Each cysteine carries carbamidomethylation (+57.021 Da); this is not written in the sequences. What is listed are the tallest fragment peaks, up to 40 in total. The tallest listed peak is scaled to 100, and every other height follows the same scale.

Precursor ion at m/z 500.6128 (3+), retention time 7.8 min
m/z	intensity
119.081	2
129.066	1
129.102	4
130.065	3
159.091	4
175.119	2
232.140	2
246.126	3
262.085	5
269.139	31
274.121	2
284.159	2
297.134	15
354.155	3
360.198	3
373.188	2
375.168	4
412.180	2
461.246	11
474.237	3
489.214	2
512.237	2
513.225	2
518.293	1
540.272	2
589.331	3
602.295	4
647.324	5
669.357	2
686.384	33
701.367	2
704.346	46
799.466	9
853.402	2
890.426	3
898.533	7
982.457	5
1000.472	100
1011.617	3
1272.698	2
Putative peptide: AGVTCIVLPAENKK 99%
Modified residues: only the fixed ones
Formula: C65H114N18O20S
Backbone bonds with an ion: 8 of 13
Precursor neutral mass: 1498.817 Da
Order not shown by the fragments: A1-G2, T4-C5, E11-K14
Interpreted peaks:
* 129.066 = b2
* 129.102 = y1-H2O
* 373.188 = int CIV
* 375.168 = int TCI
* 412.180 = int PAEN
* 474.237 = int VTCI
* 489.214 = b5
* 518.293 = y4
* 589.331 = y5
* 602.295 = b6
* 669.357 = y6-NH3
* 686.384 = y6
* 701.367 = b7
* 799.466 = y7
* 898.533 = y8
* 1011.617 = y9
* 1272.698 = y11

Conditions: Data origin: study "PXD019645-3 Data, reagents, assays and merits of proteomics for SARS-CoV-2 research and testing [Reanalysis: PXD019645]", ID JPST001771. The sample: material: cells. Digestion: trypsin. The instrument in this experiment was Orbitrap Fusion Lumos.